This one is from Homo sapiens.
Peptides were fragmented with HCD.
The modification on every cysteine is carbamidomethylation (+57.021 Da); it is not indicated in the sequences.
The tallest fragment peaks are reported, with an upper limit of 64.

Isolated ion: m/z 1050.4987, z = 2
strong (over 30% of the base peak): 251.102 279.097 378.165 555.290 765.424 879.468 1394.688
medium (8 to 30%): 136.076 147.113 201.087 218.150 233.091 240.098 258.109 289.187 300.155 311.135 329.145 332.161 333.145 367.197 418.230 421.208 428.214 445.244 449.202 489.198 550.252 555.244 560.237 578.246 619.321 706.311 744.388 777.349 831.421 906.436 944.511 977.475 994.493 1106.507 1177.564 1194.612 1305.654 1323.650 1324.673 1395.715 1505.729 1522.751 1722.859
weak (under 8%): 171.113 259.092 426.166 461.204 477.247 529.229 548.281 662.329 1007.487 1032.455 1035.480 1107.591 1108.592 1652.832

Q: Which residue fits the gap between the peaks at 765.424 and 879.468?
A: The distance between the peaks is 114.044, which fits the residue mass of asparagine (N), 114.043.

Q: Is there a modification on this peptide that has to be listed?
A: Yes, report deamidation on N1.

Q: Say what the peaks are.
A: 147.113 is y1 +K, 218.150 is y2 +A, 289.187 is y3 +A, 418.230 is y4 +E, 555.290 is y5 +H, 765.424 is y7 +PL, 879.468 is y8 +N, 994.493 is y9 +D, 1194.612 is y11 +SI, 1323.650 is y12 +E, 662.329 is y12²⁺, 1394.688 is y13 +A, 1522.751 is y14 +Q, 279.097 is b2 +N(+0.98)Y, 378.165 is b3 +V, 449.202 is b4 +A, 578.246 is b5 +E, 1106.507 is b10, 977.475 is y9-NH3, 1305.654 is y12-H2O, 1505.729 is y14-NH3, 560.237 is b5-H2O, 251.102 is a2, 421.208 is a4, 550.252 is a5, 171.113 is internal VA, 201.087 is internal AE, 240.098 is internal EQ-H2O, 258.109 is internal EQ, 300.155 is internal VAE, 311.135 is internal AEQ-H2O, 329.145 is internal AEQ, 428.214 is internal VAEQ, 477.247 is internal PLHE, 548.281 is internal PLHEA, 619.321 is internal PLHEAA, 136.076 is imm. Y

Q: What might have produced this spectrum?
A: N(+0.98)YVAEQAESIDNPLHEAAK (near certain, 99%)

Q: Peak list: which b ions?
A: b2, b3, b4, b5 and b10.